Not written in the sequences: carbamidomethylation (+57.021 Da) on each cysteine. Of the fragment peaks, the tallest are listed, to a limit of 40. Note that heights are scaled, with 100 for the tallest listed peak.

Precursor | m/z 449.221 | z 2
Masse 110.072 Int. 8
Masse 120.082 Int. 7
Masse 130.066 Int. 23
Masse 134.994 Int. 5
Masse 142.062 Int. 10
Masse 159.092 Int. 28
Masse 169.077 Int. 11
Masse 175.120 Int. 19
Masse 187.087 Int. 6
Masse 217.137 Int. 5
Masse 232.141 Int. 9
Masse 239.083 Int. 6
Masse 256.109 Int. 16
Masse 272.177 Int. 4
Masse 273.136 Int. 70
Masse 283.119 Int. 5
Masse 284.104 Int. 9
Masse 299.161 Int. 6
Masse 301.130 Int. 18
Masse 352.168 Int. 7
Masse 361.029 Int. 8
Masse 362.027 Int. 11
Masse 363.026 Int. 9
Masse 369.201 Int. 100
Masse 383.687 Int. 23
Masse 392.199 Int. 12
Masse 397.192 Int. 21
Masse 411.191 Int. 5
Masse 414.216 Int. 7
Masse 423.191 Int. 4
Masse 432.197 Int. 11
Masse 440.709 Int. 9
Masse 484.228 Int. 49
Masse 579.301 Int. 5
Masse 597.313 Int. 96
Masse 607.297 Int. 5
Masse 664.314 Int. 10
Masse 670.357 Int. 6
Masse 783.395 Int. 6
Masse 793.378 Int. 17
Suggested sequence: NWLDHGR, 99%
Monoisotopic mass: 896.4253 Da
Matched intensity: 73%
Protein: Talin-1 (TLN1, Q9Y490)
Observed mass: 896.427 Da
Peak identities:
Masse 110.072 Int. 8 = imm(H)
Masse 120.082 Int. 7 = unknown
Masse 130.066 Int. 23 = unknown
Masse 134.994 Int. 5 = unknown
Masse 142.062 Int. 10 = unknown
Masse 159.092 Int. 28 = imm(W)
Masse 169.077 Int. 11 = unknown
Masse 175.120 Int. 19 = y1
Masse 187.087 Int. 6 = unknown
Masse 217.137 Int. 5 = unknown
Masse 232.141 Int. 9 = y2
Masse 239.083 Int. 6 = unknown
Masse 256.109 Int. 16 = unknown
Masse 272.177 Int. 4 = unknown
Masse 273.136 Int. 70 = a2
Masse 283.119 Int. 5 = b2-H2O
Masse 284.104 Int. 9 = b2-NH3
Masse 299.161 Int. 6 = y5++
Masse 301.130 Int. 18 = b2
Masse 352.168 Int. 7 = unknown
Masse 361.029 Int. 8 = unknown
Masse 362.027 Int. 11 = unknown
Masse 363.026 Int. 9 = unknown
Masse 369.201 Int. 100 = y3
Masse 383.687 Int. 23 = y6-NH3++
Masse 392.199 Int. 12 = y6++
Masse 397.192 Int. 21 = b3-NH3
Masse 411.191 Int. 5 = unknown
Masse 414.216 Int. 7 = b3
Masse 423.191 Int. 4 = unknown
Masse 432.197 Int. 11 = unknown
Masse 440.709 Int. 9 = precursor-NH3++
Masse 484.228 Int. 49 = y4
Masse 579.301 Int. 5 = y5-H2O
Masse 597.313 Int. 96 = y5
Masse 607.297 Int. 5 = unknown
Masse 664.314 Int. 10 = unknown
Masse 670.357 Int. 6 = unknown
Masse 783.395 Int. 6 = y6
Masse 793.378 Int. 17 = unknown

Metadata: The biological source of the sample is Homo sapiens. Peptide fragmentation: HCD.